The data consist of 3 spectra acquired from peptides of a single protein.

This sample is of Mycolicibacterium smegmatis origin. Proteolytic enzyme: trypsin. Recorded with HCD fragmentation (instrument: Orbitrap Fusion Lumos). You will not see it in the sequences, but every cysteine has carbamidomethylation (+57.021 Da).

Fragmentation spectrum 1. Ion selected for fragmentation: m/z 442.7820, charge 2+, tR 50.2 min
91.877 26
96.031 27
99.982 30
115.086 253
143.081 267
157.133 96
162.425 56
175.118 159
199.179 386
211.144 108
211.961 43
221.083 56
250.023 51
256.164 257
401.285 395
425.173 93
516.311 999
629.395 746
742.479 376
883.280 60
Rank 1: AALIDLIR [very high, 99%]
What each peak is:
* 115.086 = a2
* 143.081 = b2
* 175.118 = y1
* 256.164 = b3
* 401.285 = y3
* 516.311 = y4
* 629.395 = y5
* 742.479 = y6

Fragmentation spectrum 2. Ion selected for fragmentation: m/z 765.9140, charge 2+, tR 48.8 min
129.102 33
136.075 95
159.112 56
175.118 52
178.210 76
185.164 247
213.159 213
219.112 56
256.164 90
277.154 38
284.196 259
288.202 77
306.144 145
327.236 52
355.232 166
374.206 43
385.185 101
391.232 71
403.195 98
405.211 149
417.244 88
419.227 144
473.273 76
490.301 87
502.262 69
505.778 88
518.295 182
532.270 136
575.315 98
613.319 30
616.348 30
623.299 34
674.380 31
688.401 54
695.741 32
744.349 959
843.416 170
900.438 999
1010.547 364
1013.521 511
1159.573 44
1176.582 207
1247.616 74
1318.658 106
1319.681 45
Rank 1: VIAAYLGVPDDEIR [very high, 99%]
What each peak is:
* 136.075 = imm. Y
* 175.118 = y1
* 185.164 = a2
* 213.159 = b2
* 256.164 = IAA internal
* 277.154 = YL internal
* 284.196 = b3
* 288.202 = y2
* 306.144 = AAY internal
* 327.236 = a4
* 355.232 = b4
* 405.211 = AYLG internal
* 417.244 = y3
* 419.227 = IAAY internal
* 490.301 = a5
* 518.295 = b5
* 532.270 = y4
* 688.401 = b7
* 744.349 = y6
* 843.416 = y7
* 900.438 = y8
* 1013.521 = y9
* 1176.582 = y10
* 1247.616 = y11
* 1318.658 = y12

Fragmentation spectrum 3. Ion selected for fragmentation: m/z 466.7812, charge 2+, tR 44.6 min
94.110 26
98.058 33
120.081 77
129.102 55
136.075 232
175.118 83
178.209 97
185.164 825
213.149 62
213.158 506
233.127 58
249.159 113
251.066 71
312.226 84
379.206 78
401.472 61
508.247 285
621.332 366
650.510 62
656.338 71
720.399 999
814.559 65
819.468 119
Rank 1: IVVLEFGR [very high, 99%]
What each peak is:
* 120.081 = imm. F
* 175.118 = y1
* 185.164 = a2
* 213.158 = b2
* 312.226 = b3
* 379.206 = y3
* 508.247 = y4
* 621.332 = y5
* 720.399 = y6
* 819.468 = y7

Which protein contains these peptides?
Branched-chain amino acid ABC transporter (LivG) (MSMEI_3167, I7FDP2).

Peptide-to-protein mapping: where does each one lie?
AALIDLIR (215-222), IVVLEFGR (248-255), VIAAYLGVPDDEIR (271-284).

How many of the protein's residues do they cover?
30/284 residues (11%).